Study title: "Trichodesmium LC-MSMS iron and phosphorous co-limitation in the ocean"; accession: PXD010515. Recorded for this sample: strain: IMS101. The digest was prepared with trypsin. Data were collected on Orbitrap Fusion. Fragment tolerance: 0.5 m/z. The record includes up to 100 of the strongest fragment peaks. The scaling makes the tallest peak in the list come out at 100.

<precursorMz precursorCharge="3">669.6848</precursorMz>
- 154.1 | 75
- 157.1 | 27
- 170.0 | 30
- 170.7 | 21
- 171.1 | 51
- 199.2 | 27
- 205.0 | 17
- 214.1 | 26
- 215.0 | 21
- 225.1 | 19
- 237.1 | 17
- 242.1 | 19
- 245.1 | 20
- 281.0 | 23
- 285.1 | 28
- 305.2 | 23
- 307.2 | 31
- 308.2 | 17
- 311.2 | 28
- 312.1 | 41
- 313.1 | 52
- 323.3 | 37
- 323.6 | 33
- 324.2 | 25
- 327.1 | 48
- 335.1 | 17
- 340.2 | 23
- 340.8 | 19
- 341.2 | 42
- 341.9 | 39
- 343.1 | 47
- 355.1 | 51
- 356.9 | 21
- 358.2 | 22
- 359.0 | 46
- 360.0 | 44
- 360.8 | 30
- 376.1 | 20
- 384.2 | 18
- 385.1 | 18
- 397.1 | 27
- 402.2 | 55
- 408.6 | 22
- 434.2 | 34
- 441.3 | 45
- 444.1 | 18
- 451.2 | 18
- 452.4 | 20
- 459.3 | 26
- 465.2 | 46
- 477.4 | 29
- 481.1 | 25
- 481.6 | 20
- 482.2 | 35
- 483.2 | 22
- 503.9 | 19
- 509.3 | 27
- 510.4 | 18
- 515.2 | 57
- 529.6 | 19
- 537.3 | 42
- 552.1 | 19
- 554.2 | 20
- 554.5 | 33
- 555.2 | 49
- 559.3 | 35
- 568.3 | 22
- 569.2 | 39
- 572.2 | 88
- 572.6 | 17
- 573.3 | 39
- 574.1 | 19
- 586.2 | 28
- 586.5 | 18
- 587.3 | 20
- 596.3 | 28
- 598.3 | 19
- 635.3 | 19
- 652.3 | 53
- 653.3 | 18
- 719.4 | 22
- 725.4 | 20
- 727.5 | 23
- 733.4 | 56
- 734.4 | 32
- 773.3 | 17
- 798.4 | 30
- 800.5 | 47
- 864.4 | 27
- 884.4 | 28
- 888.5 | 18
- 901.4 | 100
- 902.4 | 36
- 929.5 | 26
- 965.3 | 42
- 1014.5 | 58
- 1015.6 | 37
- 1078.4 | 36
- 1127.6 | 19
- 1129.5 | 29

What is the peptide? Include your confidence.
QLSENPFLLTMM(ox)AILNR
Assignment confidence: 0.95

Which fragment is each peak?
157.1: y1-H2O
214.1: a2
225.1: b2-NH3
242.1: b2
311.2: b3-H2O
384.2: y3-H2O
385.1: y3-NH3
402.2: y3
465.2: b8^2
515.2: y4
568.3: y5-H2O
572.2: b5 or b10^2
596.3: y10^2
733.4: y6
734.4: y6 isotope
798.4: b7-H2O
864.4: y7
929.5: b8
965.3: y8
1078.4: y9

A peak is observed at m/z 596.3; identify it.
The ion y10^2 gives the peak at m/z 596.3; it corresponds to the last 10 residues (LLTMMAILNR), charge 2+.

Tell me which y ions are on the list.
y3, y4, y6, y7, y8, y9 and y10.